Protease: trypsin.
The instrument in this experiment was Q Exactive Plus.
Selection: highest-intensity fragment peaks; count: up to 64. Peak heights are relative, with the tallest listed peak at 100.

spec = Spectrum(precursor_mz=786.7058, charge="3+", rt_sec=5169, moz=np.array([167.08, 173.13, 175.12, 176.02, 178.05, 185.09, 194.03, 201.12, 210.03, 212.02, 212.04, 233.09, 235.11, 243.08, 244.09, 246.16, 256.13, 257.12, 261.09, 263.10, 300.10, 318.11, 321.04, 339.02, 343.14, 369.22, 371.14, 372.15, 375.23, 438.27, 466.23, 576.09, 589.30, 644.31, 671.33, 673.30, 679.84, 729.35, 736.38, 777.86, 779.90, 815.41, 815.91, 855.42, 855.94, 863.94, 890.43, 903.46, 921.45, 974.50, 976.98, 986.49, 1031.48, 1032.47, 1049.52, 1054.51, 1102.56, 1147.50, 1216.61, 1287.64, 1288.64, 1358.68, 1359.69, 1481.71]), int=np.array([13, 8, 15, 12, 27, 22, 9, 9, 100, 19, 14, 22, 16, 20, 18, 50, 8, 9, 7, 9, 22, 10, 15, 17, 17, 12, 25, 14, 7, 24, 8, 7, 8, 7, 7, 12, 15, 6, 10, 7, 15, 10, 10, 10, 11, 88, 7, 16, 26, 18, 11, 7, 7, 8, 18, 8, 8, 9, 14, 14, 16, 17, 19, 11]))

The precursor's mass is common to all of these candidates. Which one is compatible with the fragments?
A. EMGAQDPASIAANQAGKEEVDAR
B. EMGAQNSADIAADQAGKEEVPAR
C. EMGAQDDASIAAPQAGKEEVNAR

Selected: A, EMGAQDPASIAANQAGKEEVDAR. b and y ions matched to peaks: 19 for A, 7 for B and 7 for C.

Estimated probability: 99%
Marked peaks: 175.12 = y1+ +R, 246.16 = y2+ +A, 589.30 = y5+ +EVD, 903.46 = y8+ +GKE, 974.50 = y9+ +A, 1102.56 = y10+ +Q, 1216.61 = y11+ +N, 1287.64 = y12+ +A, 644.31 = y12++, 1358.68 = y13+ +A, 679.84 = y13++, 736.38 = y14++ +I, 779.90 = y15++ +S, 815.41 = y16++ +A, 863.94 = y17++ +P, 921.45 = y18++ +D, 1049.52 = y21++ +GAQ, 261.09 = b2+ +EM, 318.11 = b3+ +G, 671.33 = y13-NH3++, 855.42 = y17-NH3++, 976.98 = y19-NH3++, 243.08 = b2-H2O+, 300.10 = b3-H2O+, 371.14 = b4-H2O+, 233.09 = a2+, 173.13 = internal SI-CO, 201.12 = internal SI, 244.09 = internal QD, 256.13 = internal PAS, 257.12 = internal GAQ, 372.15 = internal GAQD, 815.91 = y16++ M+1, 1288.64 = y12+ M+1, 1359.69 = y13+ M+1